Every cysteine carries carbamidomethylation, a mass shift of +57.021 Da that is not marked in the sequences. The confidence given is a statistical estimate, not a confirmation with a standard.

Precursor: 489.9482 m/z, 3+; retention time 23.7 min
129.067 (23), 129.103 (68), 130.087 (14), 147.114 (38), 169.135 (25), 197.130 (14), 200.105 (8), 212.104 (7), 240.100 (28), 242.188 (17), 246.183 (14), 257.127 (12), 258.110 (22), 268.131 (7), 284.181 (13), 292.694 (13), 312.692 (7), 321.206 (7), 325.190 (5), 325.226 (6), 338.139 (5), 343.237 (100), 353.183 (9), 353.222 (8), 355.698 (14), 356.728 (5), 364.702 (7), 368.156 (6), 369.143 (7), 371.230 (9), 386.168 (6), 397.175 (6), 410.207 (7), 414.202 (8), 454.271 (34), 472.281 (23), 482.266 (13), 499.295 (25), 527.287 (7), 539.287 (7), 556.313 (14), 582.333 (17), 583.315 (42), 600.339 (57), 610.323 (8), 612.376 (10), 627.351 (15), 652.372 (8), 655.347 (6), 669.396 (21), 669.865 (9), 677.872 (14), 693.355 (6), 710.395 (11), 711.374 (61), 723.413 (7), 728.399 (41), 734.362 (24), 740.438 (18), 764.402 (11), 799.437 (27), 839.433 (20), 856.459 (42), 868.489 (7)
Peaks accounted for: {"147.114": "y1 +K", "246.183": "y2 +V", "343.237": "y3 +P", "472.281": "y4 +E", "600.339": "y5 +Q", "728.399": "y6 +Q", "364.702": "y6²⁺", "799.437": "y7 +A", "856.459": "y8 +G", "677.872": "y12²⁺", "242.188": "b2 +LK", "371.230": "b3 +E", "499.295": "b4 +Q", "612.376": "b5 +L", "669.396": "b6 +G", "740.438": "b7 +A", "868.489": "b8 +Q", "129.103": "y1-H2O", "130.087": "y1-NH3", "325.226": "y3-H2O", "454.271": "y4-H2O", "582.333": "y5-H2O", "583.315": "y5-NH3", "710.395": "y6-H2O", "711.374": "y6-NH3", "355.698": "y6-H2O²⁺", "839.433": "y8-NH3", "353.222": "b3-H2O", "482.266": "b4-NH3", "652.372": "b6-NH3", "723.413": "b7-NH3", "129.067": "int GA", "169.135": "int PV-CO", "197.130": "int PV", "200.105": "int AQ", "240.100": "int EQ-H2O", "257.127": "int QQ", "258.110": "int EQ", "386.168": "int QQE"}
Match: LKEQLGAQQEPVK [near certain]
PTMs: none | Elemental formula: C64H110N18O21 | Error: +9.2 ppm | Bonds covered: 12 of 12 | Protein: CASP8 and FADD-like apoptosis regulator (CFLAR, O15519) | Protein positions: 213-225 | Species: Homo sapiens | Measured neutral mass: 1466.823 Da | Order not fixed by the main ion series: none

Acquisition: Source species: Homo sapiens. The digest was prepared with trypsin. Peptides were fragmented with HCD.